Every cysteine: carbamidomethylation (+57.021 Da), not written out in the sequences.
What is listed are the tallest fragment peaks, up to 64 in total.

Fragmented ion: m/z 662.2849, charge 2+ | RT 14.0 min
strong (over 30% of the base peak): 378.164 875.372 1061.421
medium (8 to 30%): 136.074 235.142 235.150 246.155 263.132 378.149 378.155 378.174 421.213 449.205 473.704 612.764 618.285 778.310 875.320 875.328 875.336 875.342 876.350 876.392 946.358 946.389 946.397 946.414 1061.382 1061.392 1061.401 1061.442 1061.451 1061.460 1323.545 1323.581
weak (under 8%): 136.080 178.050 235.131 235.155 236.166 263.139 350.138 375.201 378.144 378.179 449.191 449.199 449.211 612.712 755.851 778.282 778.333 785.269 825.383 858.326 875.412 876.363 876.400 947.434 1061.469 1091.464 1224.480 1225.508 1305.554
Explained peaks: 246.16 -> y2 | 375.20 -> y3 | 618.29 -> y5 | 778.31 -> y6 | 875.37 -> y7 | 946.40 -> y8 | 473.70 -> y8²⁺ | 1061.44 -> y9 | 1224.48 -> y10 | 263.14 -> b2 | 378.16 -> b3 | 449.21 -> b4 | 858.33 -> y7-NH3 | 1061.39 -> b9-NH3 | 235.14 -> a2 | 136.07 -> immonium Y
Peptide call: VYDAPCQDEAR (0.99)
Formula: C54H82N16O21S | Precursor error: -0.7 ppm | Explained intensity: 40% | Protein: Ras family protein (T265_05685, A0A074ZIS1) | Location: 53-63 | Protein's organism: Opisthorchis viverrini | Observed mass: 1322.555 Da

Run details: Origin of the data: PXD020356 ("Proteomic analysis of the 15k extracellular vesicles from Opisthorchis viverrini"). This sample is of Opisthorchis viverrini origin. Experimental condition: material: extracellular vesicles pelleting at 15,000 g (microvesicles); extract: EV cargo (luminal) proteins. Proteolysis was carried out with trypsin. MS/MS acquired on TripleTOF 6600.